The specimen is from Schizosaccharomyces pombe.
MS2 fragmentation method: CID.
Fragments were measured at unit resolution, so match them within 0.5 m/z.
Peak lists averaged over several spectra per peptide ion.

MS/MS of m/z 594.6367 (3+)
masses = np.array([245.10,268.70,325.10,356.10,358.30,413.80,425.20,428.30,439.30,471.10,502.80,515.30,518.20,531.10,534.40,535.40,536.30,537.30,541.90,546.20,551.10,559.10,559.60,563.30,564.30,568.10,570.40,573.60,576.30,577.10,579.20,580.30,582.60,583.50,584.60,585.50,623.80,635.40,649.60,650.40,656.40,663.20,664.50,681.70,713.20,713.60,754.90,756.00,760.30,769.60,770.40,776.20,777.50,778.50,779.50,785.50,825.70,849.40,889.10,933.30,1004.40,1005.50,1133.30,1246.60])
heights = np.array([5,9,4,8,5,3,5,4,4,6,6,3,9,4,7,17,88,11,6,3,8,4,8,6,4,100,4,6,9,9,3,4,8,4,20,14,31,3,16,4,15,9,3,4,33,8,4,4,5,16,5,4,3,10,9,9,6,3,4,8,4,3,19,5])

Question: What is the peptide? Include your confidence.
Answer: DEILLEGYAELPTYR [very high, 99%]

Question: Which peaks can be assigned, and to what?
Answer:
* 536.30 = y4
* 713.20 = y12^2+
* 623.80 = b11^2+
* 584.60 = b5
* 535.40 = y9^2+
* 769.60 = y13^2+
* 649.60 = y5
* 656.40 = y11^2+
* 537.30 = y4 iso1
* 778.50 = y6
* 518.20 = y4-H2O
* 268.70 = y4^2+
* 502.80 = b9^2+
* 425.20 = y7^2+
* 245.10 = b2
* 358.30 = b3
* 1246.60 = b11
* 650.40 = y5 iso1
* 1004.40 = b9
* 439.30 = y3
* 849.40 = y7
* 1005.50 = b9 iso1